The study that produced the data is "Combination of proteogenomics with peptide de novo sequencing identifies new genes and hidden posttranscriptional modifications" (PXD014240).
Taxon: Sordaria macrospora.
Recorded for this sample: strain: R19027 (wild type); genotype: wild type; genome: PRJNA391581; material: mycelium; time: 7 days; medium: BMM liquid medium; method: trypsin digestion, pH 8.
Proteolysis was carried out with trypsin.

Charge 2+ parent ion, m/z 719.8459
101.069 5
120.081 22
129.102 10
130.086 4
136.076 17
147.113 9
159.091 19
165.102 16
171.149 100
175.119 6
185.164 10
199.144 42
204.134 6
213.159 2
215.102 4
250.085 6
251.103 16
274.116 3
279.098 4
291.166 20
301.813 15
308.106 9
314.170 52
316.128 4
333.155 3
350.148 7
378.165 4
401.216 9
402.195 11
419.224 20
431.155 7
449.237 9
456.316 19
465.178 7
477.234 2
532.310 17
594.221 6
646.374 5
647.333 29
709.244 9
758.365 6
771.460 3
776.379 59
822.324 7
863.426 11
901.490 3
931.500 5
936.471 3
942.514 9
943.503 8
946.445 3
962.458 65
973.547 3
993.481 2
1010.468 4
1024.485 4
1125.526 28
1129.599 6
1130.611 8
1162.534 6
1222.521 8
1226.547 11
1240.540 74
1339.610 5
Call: VVDYWEDIQSGK 99%
PTMs: none; Error: -0.3 ppm; Backbone bonds with an ion: 11 of 11; Source protein: Uncharacterized protein (SMACR_07760, A0A8S8ZPT6); Position in protein: 152-163; Species: Sordaria macrospora
Peak annotations: 101.069 = imm(Q); 129.102 = y1-18; 130.086 = y1-17; 136.076 = imm(Y); 147.113 = y1; 159.091 = imm(W); 171.149 = a2; 199.144 = b2; 204.134 = y2; 215.102 = int VD; 251.103 = int DY-28; 279.098 = int DY; 291.166 = y3; 314.170 = b3; 316.128 = int WE; 350.148 = int YW; 378.165 = int VDY; 401.216 = y4-18; 402.195 = y4-17; 419.224 = y4; 431.155 = int WED; 449.237 = a4; 465.178 = int DYW; 477.234 = b4; 532.310 = y5; 594.221 = int DYWE; 647.333 = y6; 758.365 = y7-18; 776.379 = y7; 962.458 = y8; 1125.526 = y9; 1240.540 = y10; 1339.610 = y11